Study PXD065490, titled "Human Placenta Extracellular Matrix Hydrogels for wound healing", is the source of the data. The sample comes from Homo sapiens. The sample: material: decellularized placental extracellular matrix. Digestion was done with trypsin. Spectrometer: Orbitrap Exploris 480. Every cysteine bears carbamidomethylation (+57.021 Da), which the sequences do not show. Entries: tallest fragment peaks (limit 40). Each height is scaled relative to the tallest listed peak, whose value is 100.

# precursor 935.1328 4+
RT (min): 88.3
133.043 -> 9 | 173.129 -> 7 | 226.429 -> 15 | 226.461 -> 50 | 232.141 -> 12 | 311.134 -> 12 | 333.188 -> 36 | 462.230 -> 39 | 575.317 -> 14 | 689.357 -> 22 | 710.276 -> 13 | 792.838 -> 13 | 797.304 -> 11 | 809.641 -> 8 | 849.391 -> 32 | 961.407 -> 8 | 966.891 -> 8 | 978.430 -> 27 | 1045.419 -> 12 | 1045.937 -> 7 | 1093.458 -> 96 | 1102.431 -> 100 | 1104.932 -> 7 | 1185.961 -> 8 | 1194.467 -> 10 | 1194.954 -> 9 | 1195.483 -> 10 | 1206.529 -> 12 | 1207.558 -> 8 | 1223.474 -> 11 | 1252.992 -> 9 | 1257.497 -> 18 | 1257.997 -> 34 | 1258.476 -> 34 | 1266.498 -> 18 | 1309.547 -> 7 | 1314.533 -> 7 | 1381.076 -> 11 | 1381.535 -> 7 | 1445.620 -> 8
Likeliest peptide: CQ(-nh3)PGFHSLTEAGCRPCSCDPSGSIDECNIETGR
P(correct): 35%
Other candidates: anything else, 65%
Peak annotations: 133.043 [a1] | 232.141 [y2] | 333.188 [y3] | 462.230 [y4] | 575.317 [y5] | 689.357 [y6] | 710.276 [b6] | 792.838 [b14^2+] | 797.304 [b7] | 849.391 [y7] | 961.407 [y8-NH3] | 978.430 [y8] | 1093.458 [y9] | 1102.431 [b19^2+] | 1185.961 [b21-NH3^2+] | 1194.467 [b21^2+] | 1206.529 [y10] | 1257.497 [b23-H2O^2+] | 1257.997 [b23-NH3^2+] | 1266.498 [b23^2+] | 1314.533 [b24-NH3^2+]